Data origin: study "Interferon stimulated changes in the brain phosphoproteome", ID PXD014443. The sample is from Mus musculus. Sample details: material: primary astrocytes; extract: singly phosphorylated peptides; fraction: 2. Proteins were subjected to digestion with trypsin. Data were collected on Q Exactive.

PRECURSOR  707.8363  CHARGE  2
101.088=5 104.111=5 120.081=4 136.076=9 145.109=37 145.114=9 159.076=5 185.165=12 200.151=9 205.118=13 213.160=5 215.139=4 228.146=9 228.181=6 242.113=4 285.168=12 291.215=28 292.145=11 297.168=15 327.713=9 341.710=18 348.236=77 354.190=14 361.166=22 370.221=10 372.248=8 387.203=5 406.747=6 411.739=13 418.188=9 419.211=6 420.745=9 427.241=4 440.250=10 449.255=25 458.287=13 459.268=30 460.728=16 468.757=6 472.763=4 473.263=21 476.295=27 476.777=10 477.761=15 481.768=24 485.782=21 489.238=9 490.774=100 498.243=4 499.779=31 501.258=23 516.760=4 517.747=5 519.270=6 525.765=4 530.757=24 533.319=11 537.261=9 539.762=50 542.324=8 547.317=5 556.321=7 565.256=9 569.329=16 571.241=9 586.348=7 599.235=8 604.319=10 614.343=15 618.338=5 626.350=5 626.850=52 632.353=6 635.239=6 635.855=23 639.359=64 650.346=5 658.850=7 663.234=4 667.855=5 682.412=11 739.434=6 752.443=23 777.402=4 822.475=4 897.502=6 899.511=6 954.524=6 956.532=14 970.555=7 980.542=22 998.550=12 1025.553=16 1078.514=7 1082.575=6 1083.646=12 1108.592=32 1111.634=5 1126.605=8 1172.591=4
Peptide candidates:
#1 [+144.1021]-M[+15.9949]S[+79.9663]GFIYQGK[+144.1021], very strong, 99%
Calculated mass: 1413.6607 Da
Precursor error: -1.9 ppm
Bond coverage: 8 of 8
Organism: Mus musculus
Residues the ladder does not order: none
Fragment ions: {"291.22": "y1", "348.24": "y2", "476.30": "y3", "639.36": "y4", "752.44": "y5", "899.51": "y6", "956.53": "y7", "292.15": "b1", "663.23": "b4", "458.29": "y3-H2O", "459.27": "y3-NH3", "1025.55": "y8-H3PO4", "361.17": "b2-H3PO4", "418.19": "b3-H3PO4", "565.26": "b4-H3PO4", "599.24": "b4-CH4SO", "635.24": "a4", "658.85": "parent-H3PO4++", "120.08": "Imm-F", "136.08": "Imm-Y", "145.11": "cleaved tag"}